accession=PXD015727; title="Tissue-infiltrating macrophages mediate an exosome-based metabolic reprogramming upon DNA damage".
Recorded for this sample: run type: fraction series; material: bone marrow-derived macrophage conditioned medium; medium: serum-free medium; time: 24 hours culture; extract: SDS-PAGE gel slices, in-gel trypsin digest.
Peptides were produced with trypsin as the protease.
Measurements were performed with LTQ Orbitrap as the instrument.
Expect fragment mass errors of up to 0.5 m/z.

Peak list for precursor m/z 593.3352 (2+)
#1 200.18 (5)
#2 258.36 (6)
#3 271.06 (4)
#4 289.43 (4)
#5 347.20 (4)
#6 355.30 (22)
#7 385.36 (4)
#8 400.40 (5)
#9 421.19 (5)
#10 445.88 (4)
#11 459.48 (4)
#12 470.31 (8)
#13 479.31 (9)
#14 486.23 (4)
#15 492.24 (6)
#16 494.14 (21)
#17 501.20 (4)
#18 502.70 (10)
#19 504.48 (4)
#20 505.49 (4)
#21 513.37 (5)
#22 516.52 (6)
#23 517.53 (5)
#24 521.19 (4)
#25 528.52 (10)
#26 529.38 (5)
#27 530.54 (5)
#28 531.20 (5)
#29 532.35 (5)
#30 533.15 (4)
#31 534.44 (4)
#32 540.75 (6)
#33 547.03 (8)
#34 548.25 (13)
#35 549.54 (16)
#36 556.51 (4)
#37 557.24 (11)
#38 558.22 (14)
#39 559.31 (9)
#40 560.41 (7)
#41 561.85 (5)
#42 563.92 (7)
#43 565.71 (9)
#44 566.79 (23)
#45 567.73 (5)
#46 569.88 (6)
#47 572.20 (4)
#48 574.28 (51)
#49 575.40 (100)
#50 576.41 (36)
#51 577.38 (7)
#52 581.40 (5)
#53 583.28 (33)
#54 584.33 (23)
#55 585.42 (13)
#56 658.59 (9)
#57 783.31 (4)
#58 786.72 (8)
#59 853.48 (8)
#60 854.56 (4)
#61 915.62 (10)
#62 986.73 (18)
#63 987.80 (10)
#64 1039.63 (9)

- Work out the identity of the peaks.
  {"200.18": "b2", "258.36": "y2-NH3", "385.36": "y3-H2O", "400.40": "b4", "494.14": "y9++", "516.52": "y4", "528.52": "b5", "529.38": "b5 M+1", "558.22": "y10++", "581.40": "b6-H2O", "658.59": "y6", "786.72": "y7", "915.62": "y8", "986.73": "y9", "987.80": "y9 M+1", "1039.63": "b10"}

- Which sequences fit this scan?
  AQAEQAALKQK (firm)

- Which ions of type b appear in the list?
  b2, b4, b5 and b10.

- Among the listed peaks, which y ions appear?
  y4, y6, y7, y8, y9 and y10.

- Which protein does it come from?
  Plectin (Plec, Q9QXS1), residues 2295 to 2305.

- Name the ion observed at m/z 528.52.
  The m/z 528.52 peak is b5, meaning the first 5 residues (AQAEQ), charge 1+.